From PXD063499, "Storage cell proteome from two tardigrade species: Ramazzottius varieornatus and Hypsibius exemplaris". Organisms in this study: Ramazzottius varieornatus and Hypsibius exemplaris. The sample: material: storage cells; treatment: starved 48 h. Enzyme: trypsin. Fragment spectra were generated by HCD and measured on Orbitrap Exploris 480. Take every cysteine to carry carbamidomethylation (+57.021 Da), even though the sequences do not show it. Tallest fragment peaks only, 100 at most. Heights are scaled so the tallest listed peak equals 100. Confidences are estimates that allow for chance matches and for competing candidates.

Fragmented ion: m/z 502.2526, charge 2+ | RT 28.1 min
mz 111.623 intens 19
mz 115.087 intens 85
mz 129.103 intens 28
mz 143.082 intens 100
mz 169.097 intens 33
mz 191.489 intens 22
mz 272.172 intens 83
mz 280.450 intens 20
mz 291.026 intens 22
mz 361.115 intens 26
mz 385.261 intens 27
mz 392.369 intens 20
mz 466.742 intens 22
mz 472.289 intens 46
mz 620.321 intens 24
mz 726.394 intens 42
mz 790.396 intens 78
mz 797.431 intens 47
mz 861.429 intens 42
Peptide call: AAAGNM(ox)SLPR
P(correct): 99%
Modified residues: oxidation on M6
Precursor mass error: -1.0 ppm
Intensity explained: 73%
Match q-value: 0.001
Taxon: Hypsibius exemplaris
Measured neutral mass: 1002.491 Da
Stretches of unproven order: G4-M6, P9-R10
Fragment assignments: 272.172 y2 | 385.261 y3 | 472.289 y4 | 790.396 y7 | 861.429 y8 | 466.742 y9++ | 143.082 b2 | 726.394 y7-CH4SO | 797.431 y8-CH4SO | 115.087 a2